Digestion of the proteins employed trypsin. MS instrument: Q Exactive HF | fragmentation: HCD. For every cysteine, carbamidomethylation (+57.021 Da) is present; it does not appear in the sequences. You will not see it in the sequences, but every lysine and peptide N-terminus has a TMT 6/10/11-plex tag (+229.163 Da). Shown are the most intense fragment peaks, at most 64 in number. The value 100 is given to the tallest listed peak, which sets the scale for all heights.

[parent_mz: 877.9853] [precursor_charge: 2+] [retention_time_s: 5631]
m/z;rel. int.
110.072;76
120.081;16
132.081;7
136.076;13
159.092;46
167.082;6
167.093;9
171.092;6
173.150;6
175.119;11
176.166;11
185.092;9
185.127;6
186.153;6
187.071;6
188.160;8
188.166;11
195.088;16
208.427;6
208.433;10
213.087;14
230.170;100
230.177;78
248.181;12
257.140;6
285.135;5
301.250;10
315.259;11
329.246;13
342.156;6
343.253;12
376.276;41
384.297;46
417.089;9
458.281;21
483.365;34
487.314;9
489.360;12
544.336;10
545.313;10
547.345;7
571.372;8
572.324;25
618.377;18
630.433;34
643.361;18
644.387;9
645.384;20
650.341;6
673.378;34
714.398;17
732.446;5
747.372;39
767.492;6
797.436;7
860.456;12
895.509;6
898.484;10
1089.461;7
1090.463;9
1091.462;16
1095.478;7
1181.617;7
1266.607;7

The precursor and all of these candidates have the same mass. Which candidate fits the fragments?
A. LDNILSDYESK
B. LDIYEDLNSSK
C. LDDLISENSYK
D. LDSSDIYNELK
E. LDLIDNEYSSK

The answer is LDSSDIYNELK, option D. Number of matched b and y ions: 4 for A, 4 for B, 3 for C, 10 for D and 4 for E.

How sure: confident, 99%
Peak assignments:
376.276 → y1
489.360 → y2
732.446 → y4
895.509 → y5
343.253 → b1
458.281 → b2
545.313 → b3
747.372 → b5
860.456 → b6
1266.607 → b9
315.259 → a1
136.076 → imm(Y)
230.170 → intact tag